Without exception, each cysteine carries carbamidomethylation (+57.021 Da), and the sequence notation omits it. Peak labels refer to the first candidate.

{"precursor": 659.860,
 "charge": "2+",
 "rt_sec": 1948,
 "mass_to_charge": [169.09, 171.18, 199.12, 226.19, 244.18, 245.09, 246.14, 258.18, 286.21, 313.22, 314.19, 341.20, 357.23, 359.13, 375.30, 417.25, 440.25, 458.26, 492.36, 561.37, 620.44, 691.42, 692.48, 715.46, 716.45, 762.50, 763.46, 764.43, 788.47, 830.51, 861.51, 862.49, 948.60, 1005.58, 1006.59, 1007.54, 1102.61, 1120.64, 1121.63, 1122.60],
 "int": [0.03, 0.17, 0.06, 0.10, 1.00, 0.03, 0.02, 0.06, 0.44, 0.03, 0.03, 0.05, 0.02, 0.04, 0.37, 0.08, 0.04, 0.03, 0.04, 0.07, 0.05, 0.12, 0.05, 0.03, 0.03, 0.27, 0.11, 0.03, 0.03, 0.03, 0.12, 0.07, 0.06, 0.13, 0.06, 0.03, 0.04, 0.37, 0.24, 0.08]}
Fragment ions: 171.18 a(2); 199.12 b(2); 286.21 a(3); 314.19 b(3); 440.25 b(5)-H2O; 458.26 b(5); 492.36 y(4); 620.44 y(5); 691.42 y(6); 692.48 y(6) isotope; 762.50 y(7); 763.46 y(7) isotope; 861.51 y(8); 862.49 y(8) isotope; 948.60 y(9); 1005.58 y(10); 1006.59 y(10) isotope; 1102.61 y(11)-H2O; 1120.64 y(11); 1121.63 y(11) isotope
Proposed peptide: VVDGSVAAQFVAR (firm, 99%)
PTMs: none; Molecular formula: C58H95N17O18; Calculated monoisotopic mass: 1317.7041 Da; Matched intensity: 54%; Bond coverage: 8 of 12; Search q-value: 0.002; Residues the ladder does not order: F10-R13

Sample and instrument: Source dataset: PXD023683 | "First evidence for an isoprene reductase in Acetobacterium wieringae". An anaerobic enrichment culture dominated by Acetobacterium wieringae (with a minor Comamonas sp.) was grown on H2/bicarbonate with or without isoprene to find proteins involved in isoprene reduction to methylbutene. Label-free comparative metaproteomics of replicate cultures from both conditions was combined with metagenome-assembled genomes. Sample conditions: organism: enrichment culture (Acetobacterium wieringae and Comamonas sp.); material: cells; medium: H2/bicarbonate minimal medium; treatment: isoprene; time: 10 days. The digest was prepared with trypsin. Mass spectrometer: Orbitrap Fusion Lumos. Fragmentation method: HCD. MS2 resolution: low (0.5 m/z tolerance).